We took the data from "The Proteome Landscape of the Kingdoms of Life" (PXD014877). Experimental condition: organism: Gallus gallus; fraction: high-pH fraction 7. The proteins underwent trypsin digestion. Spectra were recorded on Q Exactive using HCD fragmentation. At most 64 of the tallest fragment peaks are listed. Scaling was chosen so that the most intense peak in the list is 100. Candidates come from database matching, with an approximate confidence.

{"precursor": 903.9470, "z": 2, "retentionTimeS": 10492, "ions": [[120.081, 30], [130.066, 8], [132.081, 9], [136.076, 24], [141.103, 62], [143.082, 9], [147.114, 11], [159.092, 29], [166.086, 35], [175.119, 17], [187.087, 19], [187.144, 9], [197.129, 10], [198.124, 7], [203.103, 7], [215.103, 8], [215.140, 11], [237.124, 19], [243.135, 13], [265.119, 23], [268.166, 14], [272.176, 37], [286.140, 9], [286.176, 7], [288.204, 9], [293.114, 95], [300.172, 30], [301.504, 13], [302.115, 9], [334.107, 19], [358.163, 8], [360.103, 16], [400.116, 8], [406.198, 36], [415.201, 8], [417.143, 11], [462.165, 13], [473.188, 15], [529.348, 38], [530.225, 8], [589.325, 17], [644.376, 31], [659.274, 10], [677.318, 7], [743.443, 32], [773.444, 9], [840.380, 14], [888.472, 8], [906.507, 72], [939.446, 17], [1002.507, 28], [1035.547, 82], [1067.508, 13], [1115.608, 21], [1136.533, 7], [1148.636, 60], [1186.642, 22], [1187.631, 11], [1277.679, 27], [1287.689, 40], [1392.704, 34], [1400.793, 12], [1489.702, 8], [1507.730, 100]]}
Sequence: LWDDELEYVDQLLR - 99%
Modified residues: none | Chemical formula: C82H123N19O27 | Calculated mass: 1805.8836 Da | Precursor mass error: -2.3 ppm | Backbone bonds with an ion: 11 of 13 | Source protein: Protein farnesyltransferase/geranylgeranyltransferase type-1 subunit alpha (FNTA, A0A8V0YNE3) | Protein positions: 259-272 | Stretches of unproven order: L1-W2, Q11-L12
Matched peaks:
imm Y: 136.076
imm W: 159.092
y1: 175.119
internal VD: 215.103
internal EL-28: 215.140
internal EL: 243.135
internal EY-28: 265.119
a2: 272.176
y2: 288.204
internal EY: 293.114
b2: 300.172
internal WD: 302.115
internal DEL: 358.163
internal DDE: 360.103
internal LEY: 406.198
b3: 415.201
internal WDD: 417.143
internal DDEL: 473.188
y4: 529.348
b4: 530.225
y5: 644.376
b5: 659.274
y6: 743.443
y7: 906.507
y8: 1035.547
y9: 1148.636
y10: 1277.679
y11: 1392.704
y12: 1507.730